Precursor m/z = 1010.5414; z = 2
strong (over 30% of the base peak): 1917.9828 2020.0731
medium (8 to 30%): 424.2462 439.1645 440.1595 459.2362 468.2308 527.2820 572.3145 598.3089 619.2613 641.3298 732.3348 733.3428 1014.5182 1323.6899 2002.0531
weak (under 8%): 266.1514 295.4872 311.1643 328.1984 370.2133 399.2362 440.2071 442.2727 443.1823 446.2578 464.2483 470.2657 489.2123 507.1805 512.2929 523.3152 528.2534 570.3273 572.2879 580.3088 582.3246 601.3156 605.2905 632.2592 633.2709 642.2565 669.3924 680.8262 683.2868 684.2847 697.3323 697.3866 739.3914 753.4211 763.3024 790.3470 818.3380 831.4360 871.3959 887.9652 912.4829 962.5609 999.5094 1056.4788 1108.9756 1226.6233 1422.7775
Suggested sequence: AGVGAIEVPLNSPDPVESIR (leaning, 80%) / another sequence or form (doubtful, 20%)
Precursor neutral mass: 2019.068 Da
Peak identities:
a7: 570.3273
b7-H2O: 580.3088
b7: 598.3089
a8: 669.3924
b8: 697.3866
y17-H2O(2+): 887.9652
y8: 912.4829
y9: 999.5094
y11: 1226.6233
y12: 1323.6899
y13: 1422.7775
p: 2020.0731

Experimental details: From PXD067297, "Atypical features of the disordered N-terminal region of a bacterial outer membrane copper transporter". The biological source of the sample is Caulobacter vibrioides NA1000. The sample: strain: NA1000; medium: PYE. Proteolytic enzyme: trypsin. Run on timsTOF Pro.